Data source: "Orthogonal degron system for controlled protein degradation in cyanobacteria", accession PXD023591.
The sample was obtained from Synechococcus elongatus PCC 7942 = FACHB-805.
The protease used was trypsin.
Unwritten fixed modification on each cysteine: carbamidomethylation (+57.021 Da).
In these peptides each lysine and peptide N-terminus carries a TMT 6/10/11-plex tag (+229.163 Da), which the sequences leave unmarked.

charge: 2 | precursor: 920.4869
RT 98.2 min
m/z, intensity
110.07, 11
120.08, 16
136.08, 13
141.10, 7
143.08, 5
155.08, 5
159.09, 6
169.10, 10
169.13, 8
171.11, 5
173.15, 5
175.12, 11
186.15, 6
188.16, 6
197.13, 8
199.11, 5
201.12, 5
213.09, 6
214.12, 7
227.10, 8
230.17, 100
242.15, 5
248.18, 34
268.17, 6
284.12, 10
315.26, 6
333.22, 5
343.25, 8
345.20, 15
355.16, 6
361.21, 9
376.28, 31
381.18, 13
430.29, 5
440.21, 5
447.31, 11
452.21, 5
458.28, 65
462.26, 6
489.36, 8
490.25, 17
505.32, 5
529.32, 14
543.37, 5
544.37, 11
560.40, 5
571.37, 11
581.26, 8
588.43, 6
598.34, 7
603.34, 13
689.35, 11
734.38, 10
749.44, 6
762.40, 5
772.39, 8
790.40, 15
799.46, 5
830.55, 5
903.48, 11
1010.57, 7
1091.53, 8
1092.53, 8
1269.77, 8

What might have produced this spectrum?
MELMIEDLMEK - 0.99

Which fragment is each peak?
m/z 376.28: y(1)
m/z 505.32: y(2)
m/z 749.44: y(4)
m/z 361.21: b(1)
m/z 490.25: b(2)
m/z 603.34: b(3)
m/z 734.38: b(4)
m/z 1091.53: b(7)
m/z 333.22: a(1)
m/z 462.26: a(2)
m/z 230.17: whole tag
m/z 1092.53: b(7) 13C
Another precursor seems to contribute: LDLPAGVDIEVKL, 2+, precursor 920.57. Ions: b(2) 458.28, y(2) 489.36, b(3) 571.37, y(3) 588.43, y(5) 830.55, b(8) 1010.57, y(10) 1269.77